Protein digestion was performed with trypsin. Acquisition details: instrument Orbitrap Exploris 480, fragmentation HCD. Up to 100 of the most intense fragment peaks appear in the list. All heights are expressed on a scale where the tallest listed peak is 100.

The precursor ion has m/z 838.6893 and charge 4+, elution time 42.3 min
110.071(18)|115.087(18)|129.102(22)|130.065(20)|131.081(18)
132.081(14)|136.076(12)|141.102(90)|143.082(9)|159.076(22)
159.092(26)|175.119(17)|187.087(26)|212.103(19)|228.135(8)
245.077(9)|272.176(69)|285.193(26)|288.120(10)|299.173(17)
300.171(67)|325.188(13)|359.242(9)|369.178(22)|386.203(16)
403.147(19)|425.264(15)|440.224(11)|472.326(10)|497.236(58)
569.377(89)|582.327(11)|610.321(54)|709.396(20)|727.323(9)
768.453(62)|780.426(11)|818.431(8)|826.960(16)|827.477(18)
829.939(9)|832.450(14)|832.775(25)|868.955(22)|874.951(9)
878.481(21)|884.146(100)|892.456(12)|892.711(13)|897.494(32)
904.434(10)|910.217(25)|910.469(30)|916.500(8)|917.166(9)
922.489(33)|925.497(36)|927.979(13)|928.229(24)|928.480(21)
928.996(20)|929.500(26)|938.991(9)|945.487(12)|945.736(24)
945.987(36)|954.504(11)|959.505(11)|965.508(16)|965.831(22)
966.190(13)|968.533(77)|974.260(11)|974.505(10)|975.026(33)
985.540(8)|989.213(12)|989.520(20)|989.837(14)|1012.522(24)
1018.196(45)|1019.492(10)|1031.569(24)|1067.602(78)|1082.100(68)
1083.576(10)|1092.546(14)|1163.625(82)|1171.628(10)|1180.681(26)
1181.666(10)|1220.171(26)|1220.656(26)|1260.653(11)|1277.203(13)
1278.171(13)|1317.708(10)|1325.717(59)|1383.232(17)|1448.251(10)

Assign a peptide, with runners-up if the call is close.
LWSAEDPNLYTLVLTLKRDGKTEEMVSSR - 0.99

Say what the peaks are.
mz,ion
175.12,y1+
818.43,y14++
868.96,y15++
925.50,y16++
975.03,y17++
1031.57,y18++
1082.10,y19++
1163.63,y20++
1220.17,y21++
1277.20,y22++
1325.72,y23++
884.15,y23+++
1383.23,y24++
922.49,y24+++
965.51,y25+++
1018.20,y27+++
300.17,b2+
916.50,y16-H2O++
440.22,b4-H2O+
272.18,a2+
288.12,SAE internal
325.19,PNL internal
403.15,SAED internal
136.08,imm(Y)
159.09,imm(W)

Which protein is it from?
beta-galactosidase (Amuc_0824, B2UQC2), residues 366 to 394.